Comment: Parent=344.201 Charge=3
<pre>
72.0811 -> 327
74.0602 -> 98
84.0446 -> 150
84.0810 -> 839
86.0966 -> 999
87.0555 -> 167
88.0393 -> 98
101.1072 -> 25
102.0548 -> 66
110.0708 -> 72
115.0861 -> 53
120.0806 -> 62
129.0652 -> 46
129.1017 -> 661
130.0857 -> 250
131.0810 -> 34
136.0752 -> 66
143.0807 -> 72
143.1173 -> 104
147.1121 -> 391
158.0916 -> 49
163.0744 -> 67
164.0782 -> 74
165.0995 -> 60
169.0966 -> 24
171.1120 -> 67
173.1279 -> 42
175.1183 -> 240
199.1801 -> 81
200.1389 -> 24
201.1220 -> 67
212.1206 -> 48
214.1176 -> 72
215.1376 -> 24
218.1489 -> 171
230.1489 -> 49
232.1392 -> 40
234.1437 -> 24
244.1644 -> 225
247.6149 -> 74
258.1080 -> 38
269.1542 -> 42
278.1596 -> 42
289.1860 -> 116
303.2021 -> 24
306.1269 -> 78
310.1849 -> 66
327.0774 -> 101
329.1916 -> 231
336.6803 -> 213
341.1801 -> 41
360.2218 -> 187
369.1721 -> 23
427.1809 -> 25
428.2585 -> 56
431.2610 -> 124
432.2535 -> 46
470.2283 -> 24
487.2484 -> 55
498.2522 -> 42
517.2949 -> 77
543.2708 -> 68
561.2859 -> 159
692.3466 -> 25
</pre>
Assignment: TKEQLAAAAK, very high
Modified residues: none
Share of listed intensity explained: 55%
Bonds covered: 7 of 9
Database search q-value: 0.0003
Observed mass: 1029.581 Da
Fragment assignments:
74.0602 → y1(2+)
84.0446 → E-H2O immonium
84.0810 → K-NH3 immonium
86.0966 → L/I immonium
101.1072 → K immonium
102.0548 → E immonium
129.1017 → y1-H2O
130.0857 → y1-NH3
147.1121 → y1
200.1389 → y2-H2O
201.1220 → y2-NH3
214.1176 → internal AAA
218.1489 → y2
230.1489 → b2
289.1860 → y3
341.1801 → b3-H2O
360.2218 → y4
431.2610 → y5
487.2484 → b4

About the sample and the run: This one is from Saccharomyces cerevisiae. Sample conditions: material: whole cell lysate, affinity pulldown eluate; medium: YPD; time: mid-exponential phase. Digested with trypsin. Analysis was carried out on Q Exactive.